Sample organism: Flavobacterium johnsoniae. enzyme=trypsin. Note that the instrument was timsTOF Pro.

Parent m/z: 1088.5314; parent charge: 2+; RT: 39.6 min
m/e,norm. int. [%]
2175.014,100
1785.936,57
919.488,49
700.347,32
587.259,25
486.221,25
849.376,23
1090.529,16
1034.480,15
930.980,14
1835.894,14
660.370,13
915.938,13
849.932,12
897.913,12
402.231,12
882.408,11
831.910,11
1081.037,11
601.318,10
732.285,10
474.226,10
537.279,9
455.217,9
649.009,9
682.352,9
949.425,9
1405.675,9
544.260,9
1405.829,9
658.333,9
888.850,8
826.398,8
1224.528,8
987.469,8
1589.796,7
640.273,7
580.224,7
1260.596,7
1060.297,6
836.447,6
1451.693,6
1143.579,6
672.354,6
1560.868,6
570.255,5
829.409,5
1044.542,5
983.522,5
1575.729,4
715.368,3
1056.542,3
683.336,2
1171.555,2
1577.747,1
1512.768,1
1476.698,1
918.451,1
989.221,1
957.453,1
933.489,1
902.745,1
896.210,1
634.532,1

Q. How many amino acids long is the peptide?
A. It contains 19 residues.

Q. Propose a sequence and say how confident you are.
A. NIEETIAFSDVQNNPELDK (prob. 99%)

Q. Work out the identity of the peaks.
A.
- 455.217: int(PELD)
- 486.221: b4
- 587.259: b5
- 601.318: y5
- 672.354: a6
- 682.352: b6-H2O
- 683.336: b6-NH3
- 700.347: b6
- 715.368: y6
- 829.409: y7
- 918.451: b8
- 957.453: y8
- 987.469: b9-H2O
- 1056.542: y9
- 1171.555: y10
- 1405.675: y12
- 1476.698: y13
- 1575.729: b14
- 1589.796: y14

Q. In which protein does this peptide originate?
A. Peptide chain release factor 3 (prfC, A0A1M6S857), residues 197 to 215.

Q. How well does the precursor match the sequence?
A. Taking 1088.5239 as the calculated m/z, the error equals +6.9 ppm.

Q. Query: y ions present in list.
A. y5, y6, y7, y8, y9, y10, y12, y13 and y14.